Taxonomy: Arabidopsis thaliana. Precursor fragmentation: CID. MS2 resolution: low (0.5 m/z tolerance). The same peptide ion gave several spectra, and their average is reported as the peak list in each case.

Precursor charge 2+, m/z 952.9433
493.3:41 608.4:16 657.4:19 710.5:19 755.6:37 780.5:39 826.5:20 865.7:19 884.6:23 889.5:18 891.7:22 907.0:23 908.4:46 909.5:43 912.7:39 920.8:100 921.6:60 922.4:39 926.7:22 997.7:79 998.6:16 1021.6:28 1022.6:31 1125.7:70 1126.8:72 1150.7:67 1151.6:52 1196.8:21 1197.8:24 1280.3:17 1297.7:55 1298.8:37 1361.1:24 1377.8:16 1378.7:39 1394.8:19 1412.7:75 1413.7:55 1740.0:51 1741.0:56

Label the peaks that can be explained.
997.7 b9, 1412.7 b13, 1125.7 b10, 1150.7 y10, 1741.0 b16+i, 1297.7 b12, 1413.7 b13+i, 1151.6 y10+i, 1740.0 b16, 908.4 y8, 493.3 y4, 780.5 y7, 755.6 b7, 1298.8 b12+i, 1021.6 y9, 884.6 b8, 1196.8 b11, 1394.8 b13-H2O, 1377.8 y12, 998.6 b9+i, 608.4 y5

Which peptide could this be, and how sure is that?
1) ELDGIQVELQATDPTEM[Oxidation] (secure, 99%)

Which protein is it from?
Actin-depolymerizing factor 1 (ADF1, Q39250), residues 113 to 129 (other genes whose proteins hold it: 3).